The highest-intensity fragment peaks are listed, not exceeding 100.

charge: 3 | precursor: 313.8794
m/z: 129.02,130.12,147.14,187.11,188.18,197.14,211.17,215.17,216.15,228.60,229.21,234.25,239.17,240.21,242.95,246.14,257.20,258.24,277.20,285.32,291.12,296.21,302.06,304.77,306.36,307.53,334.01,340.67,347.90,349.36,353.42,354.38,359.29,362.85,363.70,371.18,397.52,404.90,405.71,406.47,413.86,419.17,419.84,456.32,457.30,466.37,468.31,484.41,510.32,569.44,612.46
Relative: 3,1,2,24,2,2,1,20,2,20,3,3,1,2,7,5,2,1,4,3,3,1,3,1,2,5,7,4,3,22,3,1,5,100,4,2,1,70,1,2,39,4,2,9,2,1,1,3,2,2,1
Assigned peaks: 246.14 [y2 +VK]; 359.29 [y3 +L]; 456.32 [y4 +P]; 228.60 [y4++]; 569.44 [y5 +L]; 285.32 [y5++]; 349.36 [y6++ +K]; 413.86 [y7++ +E]; 484.41 [b4]; 347.90 [b6++ +PL]; 404.90 [y7-H2O++]; 215.17 [a2]; 457.30 [y4 M+1]
Peptide call: IEKLPLVK
Conf.: 99%
Mods: none
Intensity explained: 49%
Backbone bonds with an ion: 6 of 7
From protein: Inosine-5'-monophosphate dehydrogenase (guaB, P65169)
Residues: 183-190
Measured neutral mass: 938.616 Da

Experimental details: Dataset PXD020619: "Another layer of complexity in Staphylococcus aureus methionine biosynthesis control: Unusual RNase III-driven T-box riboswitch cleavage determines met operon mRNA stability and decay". Biological source: Staphylococcus aureus subsp. aureus str. Newman. Sample conditions: strain: Newman; material: cells; medium: chemically defined medium without methionine; treatment: methionine addition after methionine deprivation; dose: 10 mM methionine; time: 240 min after methionine addition; method: Orbitrap Elite, label-free. The digestion used trypsin. Fragmentation type: CID. Fragments were measured at unit resolution, so match them within 0.5 m/z.